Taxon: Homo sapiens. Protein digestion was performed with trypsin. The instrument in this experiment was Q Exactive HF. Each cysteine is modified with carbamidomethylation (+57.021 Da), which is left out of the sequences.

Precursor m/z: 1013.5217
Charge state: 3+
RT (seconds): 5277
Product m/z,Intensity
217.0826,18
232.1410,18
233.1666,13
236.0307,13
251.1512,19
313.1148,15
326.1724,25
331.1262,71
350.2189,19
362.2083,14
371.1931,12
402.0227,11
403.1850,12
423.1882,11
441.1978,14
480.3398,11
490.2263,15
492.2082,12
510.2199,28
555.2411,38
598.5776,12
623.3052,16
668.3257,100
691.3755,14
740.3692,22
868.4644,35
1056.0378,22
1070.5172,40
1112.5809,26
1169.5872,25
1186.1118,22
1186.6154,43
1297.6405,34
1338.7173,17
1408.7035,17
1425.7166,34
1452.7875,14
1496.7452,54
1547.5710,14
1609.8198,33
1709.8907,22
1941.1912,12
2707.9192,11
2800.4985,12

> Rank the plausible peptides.
[-17.0265]-QITDNIFLTTAEVIAQQVSDKHLEEGR - 99%

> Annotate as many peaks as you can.
217.0826 -> int(TD); 232.1410 -> y(2); 251.1512 -> int(HL); 313.1148 -> int(TDN-H2O); 326.1724 -> b(3); 331.1262 -> int(TDN); 362.2083 -> int(FLT); 403.1850 -> int(TTAE); 423.1882 -> b(4)-H2O; 441.1978 -> b(4); 490.2263 -> y(4); 555.2411 -> b(5); 668.3257 -> b(6); 740.3692 -> y(6); 868.4644 -> y(7); 1056.0378 -> y(19)²⁺; 1070.5172 -> y(9); 1112.5809 -> y(20)²⁺; 1169.5872 -> y(10); 1186.1118 -> y(21)²⁺; 1186.6154 -> y(21)²⁺+i; 1297.6405 -> y(11); 1425.7166 -> y(12); 1496.7452 -> y(13); 1609.8198 -> y(14)

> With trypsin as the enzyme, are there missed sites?
The sequence shows 1: after K21.

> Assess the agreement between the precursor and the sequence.
The error is +2.5 ppm relative to the theoretical m/z of 1013.5192.